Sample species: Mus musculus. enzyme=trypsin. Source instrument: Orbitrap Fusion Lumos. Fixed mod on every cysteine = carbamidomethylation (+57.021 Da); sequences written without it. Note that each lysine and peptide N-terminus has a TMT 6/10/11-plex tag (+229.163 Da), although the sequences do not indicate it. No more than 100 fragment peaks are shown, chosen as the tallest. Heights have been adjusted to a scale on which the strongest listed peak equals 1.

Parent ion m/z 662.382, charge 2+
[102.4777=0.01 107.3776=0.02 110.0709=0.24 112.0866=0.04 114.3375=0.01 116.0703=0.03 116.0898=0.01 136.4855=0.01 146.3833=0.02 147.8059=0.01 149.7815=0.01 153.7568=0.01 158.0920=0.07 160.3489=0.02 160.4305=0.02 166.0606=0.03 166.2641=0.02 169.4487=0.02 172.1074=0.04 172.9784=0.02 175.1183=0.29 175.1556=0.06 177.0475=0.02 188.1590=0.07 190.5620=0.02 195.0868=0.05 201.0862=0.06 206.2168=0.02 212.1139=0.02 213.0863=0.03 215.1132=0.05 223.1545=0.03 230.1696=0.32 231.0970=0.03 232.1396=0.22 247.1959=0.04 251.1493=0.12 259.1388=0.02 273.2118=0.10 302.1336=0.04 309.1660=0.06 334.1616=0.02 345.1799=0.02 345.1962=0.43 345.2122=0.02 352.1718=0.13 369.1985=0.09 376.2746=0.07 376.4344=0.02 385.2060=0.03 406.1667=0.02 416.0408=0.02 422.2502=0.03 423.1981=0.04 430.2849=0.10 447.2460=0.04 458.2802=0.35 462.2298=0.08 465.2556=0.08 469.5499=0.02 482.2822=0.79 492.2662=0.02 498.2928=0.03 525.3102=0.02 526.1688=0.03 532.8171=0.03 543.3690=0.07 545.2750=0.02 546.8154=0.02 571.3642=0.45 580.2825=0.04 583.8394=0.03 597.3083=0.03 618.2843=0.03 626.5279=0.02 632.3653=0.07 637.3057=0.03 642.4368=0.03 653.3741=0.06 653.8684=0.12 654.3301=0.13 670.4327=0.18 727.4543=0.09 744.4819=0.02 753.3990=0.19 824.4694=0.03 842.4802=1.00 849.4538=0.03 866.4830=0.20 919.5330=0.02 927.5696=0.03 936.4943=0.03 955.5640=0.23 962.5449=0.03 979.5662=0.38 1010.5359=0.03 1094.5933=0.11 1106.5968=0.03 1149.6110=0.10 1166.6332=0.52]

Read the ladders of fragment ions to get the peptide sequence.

Precursor: m/z 662.382; charge: 2+; neutral mass: 1322.749 Da.

y ladder as read from the C-terminus, with water plus a proton (19.018) as the base:
y1 175.1183: +156.1005 = R
y2 232.1396: +57.0213 = G
y3 369.1985: +137.0589 = H
y4 482.2822: +113.0837 = L/I
y5 597.3083: +115.0261 = D
y6 654.3301: +57.0218 = G
y7 753.3990: +99.0689 = V
y8 866.4830: +113.0840 = L/I
y9 979.5662: +113.0832 = L/I
MH+ - last y ion: 344.19 = D with the terminal +229.16

b ions read from the N-terminal end; the starting point is a proton (1.007):
b1 345.1962: +344.1889 = D with the terminal +229.16
b2 458.2802: +113.0840 = L/I
b3 571.3642: +113.0840 = L/I
b4 670.4327: +99.0685 = V
b5 727.4543: +57.0216 = G
b6 842.4802: +115.0259 = D
b7 955.5640: +113.0838 = L/I
MH+ less water exceeds the last b ion by 350.18, corresponding to a gap that this step does not resolve

The peptide DLLVGDLHGR is the match, with a theoretical mass of 1322.751 Da. These steps cannot tell L from I.

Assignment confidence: high
Fragment ions: immonium H = 110.0709, immonium R-NH3 = 112.0866, y1-NH3 = 158.0920, y1 = 175.1183, int. HG = 195.0868, y2-NH3 = 215.1132, int. LH-CO = 223.1545, whole tag = 230.1696, y2 = 232.1396, int. LH = 251.1493, b1 = 345.1962, y3-NH3 = 352.1718, y3 = 369.1985, int. LVGD = 385.2060, int. GDLH = 423.1981, a2 = 430.2849, b2 = 458.2802, y4-NH3 = 465.2556, y4 = 482.2822, a3 = 543.3690, b8++ = 546.8154, b3 = 571.3642, y5-NH3 = 580.2825, y5 = 597.3083, y6-NH3 = 637.3057, a4 = 642.4368, precursor-H2O++ = 653.3741, precursor-NH3++ = 653.8684, y6 = 654.3301, b4 = 670.4327, b5 = 727.4543, y7 = 753.3990, b6-H2O = 824.4694, b6 = 842.4802, y8-NH3 = 849.4538, y8 = 866.4830, a7 = 927.5696, b7 = 955.5640, y9-NH3 = 962.5449, y9 = 979.5662